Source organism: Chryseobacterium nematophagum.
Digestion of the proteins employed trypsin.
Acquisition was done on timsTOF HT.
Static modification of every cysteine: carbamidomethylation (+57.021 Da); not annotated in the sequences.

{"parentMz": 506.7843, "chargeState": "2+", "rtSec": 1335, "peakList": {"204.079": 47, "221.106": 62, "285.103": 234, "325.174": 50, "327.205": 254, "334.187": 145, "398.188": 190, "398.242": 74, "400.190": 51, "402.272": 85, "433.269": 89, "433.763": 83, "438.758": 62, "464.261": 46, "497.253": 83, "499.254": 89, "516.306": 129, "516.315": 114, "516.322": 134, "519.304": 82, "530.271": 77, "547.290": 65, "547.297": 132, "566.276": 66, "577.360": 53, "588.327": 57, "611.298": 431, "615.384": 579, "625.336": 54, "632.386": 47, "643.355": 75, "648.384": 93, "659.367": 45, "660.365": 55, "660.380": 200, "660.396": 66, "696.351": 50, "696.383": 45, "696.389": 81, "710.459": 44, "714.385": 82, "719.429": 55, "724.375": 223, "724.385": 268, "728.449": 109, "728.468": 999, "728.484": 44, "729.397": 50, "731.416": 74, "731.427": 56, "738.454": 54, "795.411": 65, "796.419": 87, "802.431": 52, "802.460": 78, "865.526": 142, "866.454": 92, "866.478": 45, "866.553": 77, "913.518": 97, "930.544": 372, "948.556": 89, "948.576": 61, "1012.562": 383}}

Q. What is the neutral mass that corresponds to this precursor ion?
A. The value is 1011.554 Da, the product of (m/z − 1.00728) and 2.

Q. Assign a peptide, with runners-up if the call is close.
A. M[+15.9949]HIVNLAAK
Confidence: high, 99%

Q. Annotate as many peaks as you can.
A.
ion	m/z
y4	402.272
y5	516.315
y6	615.384
y7	728.468
y8	865.526
y8^2	433.269
b2	285.103
b3	398.188
b4	497.253
b5	611.298
b6	724.385
b7	795.411
b8	866.454
b2-CH4SO	221.106
b3-CH4SO	334.187
b5-CH4SO	547.297
b6-CH4SO	660.380
b7-CH4SO	731.416
b8-CH4SO	802.460
a6	696.389
p	1012.562
int IVN	327.205
int VNLA	398.242
int HIVN	464.261

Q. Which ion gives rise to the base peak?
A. m/z 728.468 = y7; the last 7 residues (IVNLAAK), charge 1+.

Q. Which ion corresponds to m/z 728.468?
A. m/z: 728.468 | Ion: y7 | Description: the last 7 residues (IVNLAAK), charge 1+

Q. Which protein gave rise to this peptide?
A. Peptidase T (pepT, A0A3M7LH45), residues 342 to 350.